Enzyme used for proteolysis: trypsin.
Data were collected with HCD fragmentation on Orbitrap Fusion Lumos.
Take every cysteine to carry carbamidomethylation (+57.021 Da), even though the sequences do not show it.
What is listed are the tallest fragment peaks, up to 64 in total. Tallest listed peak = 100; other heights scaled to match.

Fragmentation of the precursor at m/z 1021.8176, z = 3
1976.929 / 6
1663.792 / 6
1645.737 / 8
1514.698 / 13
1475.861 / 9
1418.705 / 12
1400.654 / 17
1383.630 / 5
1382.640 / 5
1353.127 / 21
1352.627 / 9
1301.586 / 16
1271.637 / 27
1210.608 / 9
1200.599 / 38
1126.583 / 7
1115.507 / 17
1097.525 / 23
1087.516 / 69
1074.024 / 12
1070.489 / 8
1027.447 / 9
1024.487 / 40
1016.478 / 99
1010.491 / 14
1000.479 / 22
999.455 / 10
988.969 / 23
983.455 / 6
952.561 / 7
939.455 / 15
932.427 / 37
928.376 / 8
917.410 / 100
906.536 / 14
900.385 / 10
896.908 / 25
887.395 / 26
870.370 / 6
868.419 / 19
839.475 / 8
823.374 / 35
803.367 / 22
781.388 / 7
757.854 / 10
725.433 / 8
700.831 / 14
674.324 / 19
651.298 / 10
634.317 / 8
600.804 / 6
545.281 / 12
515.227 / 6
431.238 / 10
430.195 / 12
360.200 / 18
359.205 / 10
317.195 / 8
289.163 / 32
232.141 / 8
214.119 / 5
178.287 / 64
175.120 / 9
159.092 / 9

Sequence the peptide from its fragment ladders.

The precursor, m/z 1021.8176 with charge state 3+, has neutral mass 3062.431 Da.

Stepping through the y ions from the C-terminus, beginning from water plus a proton (19.018):
y1 175.120: +156.102 = R
y2 232.141: +57.021 = G
y3 289.163: +57.022 = G
y4 360.200: +71.037 = A
y5 431.238: +71.038 = A
y6 545.281: +114.043 = N
y7 674.324: +129.043 = E
y8 803.367: +129.043 = E
y9 917.410: +114.043 = N
y10 1016.478: +99.068 = V
y11 1087.516: +71.038 = A
y12 1200.599: +113.083 = L/I
y13 1271.637: +71.038 = A
y14 1418.705: +147.068 = F
y16 1663.792: +245.087 = maybe M + N; order not shown
Final y -> MH+: 1399.65 = a stretch of undetermined residues

b series, read from the N-terminus, starting from a proton (1.007):
b ion 430.195: +429.188 = a stretch of undetermined residues
b ion 887.395: +457.200 = a stretch of undetermined residues
b ion 1000.479: +113.084 = L/I
b ion 1115.507: +115.028 = D
b ion 1301.586: +186.079 = W
b ion 1400.654: +99.068 = V
b ion 1514.698: +114.044 = N
b ion 1645.737: +131.039 = M
b ion 1976.929: +331.192 = a stretch of undetermined residues

Putting the steps together: (429.188 Da)(457.200 Da)LDWVNMFALAVNEENAAGGR. This is not a full sequence. Each L may be isoleucine.

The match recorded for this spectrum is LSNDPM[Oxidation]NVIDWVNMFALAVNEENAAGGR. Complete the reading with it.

429.188 = LSND (calculated 429.186)
457.200 = PM[Oxidation]NV (calculated 457.200)
Whole peptide: calculated 3062.423 Da, measured 3062.431.

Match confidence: 0.99
Assignments: 159.092 = W immonium; 175.120 = y1; 214.119 = int. NV; 232.141 = y2; 289.163 = y3; 360.200 = y4; 430.195 = b4; 431.238 = y5; 515.227 = int. DWVN; 545.281 = y6; 600.804 = y12^2; 674.324 = y7; 803.367 = y8; 870.370 = b8-17; 887.395 = b8; 900.385 = y9-17; 917.410 = y9; 983.455 = b9-17; 999.455 = y10-17; 1000.479 = b9; 1016.478 = y10; 1070.489 = y11-17; 1087.516 = y11; 1115.507 = b10; 1200.599 = y12; 1271.637 = y13; 1301.586 = b11; 1382.640 = b12-18; 1383.630 = b12-17; 1400.654 = b12; 1418.705 = y14; 1514.698 = b13; 1645.737 = b14; 1663.792 = y16; 1976.929 = b17